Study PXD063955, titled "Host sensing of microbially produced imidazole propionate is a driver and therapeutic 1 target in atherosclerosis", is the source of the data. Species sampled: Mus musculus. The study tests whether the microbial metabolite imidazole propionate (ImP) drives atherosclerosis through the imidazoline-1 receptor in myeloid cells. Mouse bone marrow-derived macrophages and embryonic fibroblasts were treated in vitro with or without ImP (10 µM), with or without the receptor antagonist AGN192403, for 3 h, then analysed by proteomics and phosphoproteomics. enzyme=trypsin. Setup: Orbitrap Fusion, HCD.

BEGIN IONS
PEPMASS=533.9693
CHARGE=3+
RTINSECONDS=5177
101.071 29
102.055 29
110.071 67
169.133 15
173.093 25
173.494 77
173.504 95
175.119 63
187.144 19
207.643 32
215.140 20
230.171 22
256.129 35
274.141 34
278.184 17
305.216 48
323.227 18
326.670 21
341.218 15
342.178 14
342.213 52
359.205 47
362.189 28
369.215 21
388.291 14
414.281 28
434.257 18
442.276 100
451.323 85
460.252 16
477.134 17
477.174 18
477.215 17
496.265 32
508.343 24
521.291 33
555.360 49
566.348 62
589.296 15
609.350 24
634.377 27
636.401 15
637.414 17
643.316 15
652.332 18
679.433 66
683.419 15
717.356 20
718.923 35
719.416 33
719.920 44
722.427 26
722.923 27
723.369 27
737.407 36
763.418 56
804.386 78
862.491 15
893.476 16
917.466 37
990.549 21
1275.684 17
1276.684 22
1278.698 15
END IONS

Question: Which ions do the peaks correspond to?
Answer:
  101.071 Imm-Q
  102.055 Imm-E
  110.071 Imm-H
  175.119 y1
  278.184 b2^2
  305.216 intact tag
  342.213 b3^2
  414.281 a1
  442.276 b1
  460.252 y4
  555.360 b2
  589.296 y5
  683.419 b3
  717.356 y6
  804.386 y7
  917.466 y8

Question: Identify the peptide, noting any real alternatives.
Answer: [+304.2071]-HLQISQEIGDR (prob. 0.90)
Another precursor seems to contribute: [+304.2071]-ESLEVQIHPSR (3+, m/z 533.63): y3 359.205, y4 496.265, b2 521.291, y5 609.350, b3 634.377, y6 737.407, b4 763.418, b5 862.491, b6 990.549